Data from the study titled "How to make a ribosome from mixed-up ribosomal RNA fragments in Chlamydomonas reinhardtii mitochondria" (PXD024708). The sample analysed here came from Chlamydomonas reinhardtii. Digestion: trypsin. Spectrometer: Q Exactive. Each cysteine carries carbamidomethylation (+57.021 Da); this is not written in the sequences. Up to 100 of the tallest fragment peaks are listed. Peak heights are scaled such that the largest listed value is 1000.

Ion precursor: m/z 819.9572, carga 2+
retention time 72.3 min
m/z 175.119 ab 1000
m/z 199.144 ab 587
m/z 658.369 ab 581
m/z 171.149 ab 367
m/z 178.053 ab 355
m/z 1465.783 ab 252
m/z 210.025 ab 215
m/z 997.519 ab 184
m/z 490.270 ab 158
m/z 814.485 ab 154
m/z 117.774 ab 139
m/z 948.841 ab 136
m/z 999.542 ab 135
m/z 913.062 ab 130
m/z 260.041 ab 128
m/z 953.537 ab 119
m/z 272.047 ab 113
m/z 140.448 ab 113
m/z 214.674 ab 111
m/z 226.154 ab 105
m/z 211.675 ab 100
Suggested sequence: VVLNQAAERPAPFAR [90%]
Mods: none; Formula: C73H119N23O20; Monoisotopic mass: 1637.9002 Da; Error: -0.2 ppm; Share of listed intensity explained: 56%; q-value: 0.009; From protein: Mitochondrial ribosomal protein L22 (CHLRE_05g242950v5, A0A2K3DSG6); Position in protein: 331-345; Stretches of unproven order: L3-R9, P10-A11, P12-A14
Annotated peaks: 175.119 y1; 199.144 b2; 658.369 y6; 171.149 a2; 997.519 y9-NH3; 490.270 y4